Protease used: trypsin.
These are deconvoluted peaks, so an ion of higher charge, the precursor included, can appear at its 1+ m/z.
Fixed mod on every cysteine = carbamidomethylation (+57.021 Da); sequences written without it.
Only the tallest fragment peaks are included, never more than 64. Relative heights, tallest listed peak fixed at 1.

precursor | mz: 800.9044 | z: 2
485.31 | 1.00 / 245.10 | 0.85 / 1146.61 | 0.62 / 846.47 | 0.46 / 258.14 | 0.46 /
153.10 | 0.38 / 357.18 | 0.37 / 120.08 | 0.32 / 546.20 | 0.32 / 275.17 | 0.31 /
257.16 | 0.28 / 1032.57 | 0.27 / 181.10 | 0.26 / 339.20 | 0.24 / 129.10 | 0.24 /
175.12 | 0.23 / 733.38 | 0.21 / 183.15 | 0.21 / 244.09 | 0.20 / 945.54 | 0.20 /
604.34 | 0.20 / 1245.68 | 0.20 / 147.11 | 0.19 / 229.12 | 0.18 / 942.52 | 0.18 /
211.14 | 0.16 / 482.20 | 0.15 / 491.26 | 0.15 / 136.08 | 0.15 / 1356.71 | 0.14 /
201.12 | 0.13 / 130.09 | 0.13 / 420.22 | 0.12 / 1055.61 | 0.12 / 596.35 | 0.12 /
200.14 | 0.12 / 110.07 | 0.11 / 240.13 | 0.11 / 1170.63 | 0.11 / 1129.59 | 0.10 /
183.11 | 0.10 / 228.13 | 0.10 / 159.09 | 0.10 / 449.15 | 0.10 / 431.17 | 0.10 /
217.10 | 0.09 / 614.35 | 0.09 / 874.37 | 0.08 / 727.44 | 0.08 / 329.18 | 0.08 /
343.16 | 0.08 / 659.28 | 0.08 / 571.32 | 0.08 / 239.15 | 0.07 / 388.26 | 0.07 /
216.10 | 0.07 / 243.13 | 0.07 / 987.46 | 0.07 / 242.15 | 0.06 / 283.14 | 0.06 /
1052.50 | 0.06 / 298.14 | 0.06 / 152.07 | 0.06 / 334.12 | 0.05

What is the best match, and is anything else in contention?
PM[+15.9949]WDLSQLEPIQK (prob. 0.95)

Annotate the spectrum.
y1-H2O (129.10), y1-NH3 (130.09), y1 (147.11), imm W (159.09), b2-CH4SO (181.10), a2 (217.10), b2 (245.10), y2-H2O (257.16), y2-NH3 (258.14), y2 (275.17), internal LSQ (329.18), internal PIQ (339.20), y3 (388.26), b3 (431.17), internal M[+15.9949]WD (449.15), b4-CH4SO (482.20), y4 (485.31), b4 (546.20), y5 (614.35), b5 (659.28), y6 (727.44), b7 (874.37), y8 (942.52), b8 (987.46), b9-CH4SO (1052.50), y9 (1055.61), y10 (1170.63), y11 (1356.71)

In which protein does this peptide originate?
RNA helicase (LOC118273842, A0A9R0ENI8, Spodoptera frugiperda), residues 181 to 193.

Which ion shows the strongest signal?
What appears at m/z 485.31 is y4, namely the last 4 residues (PIQK), charge 1+.

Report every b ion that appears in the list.
b2, b3, b4, b5, b7 and b8.

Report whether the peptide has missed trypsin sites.
There are none.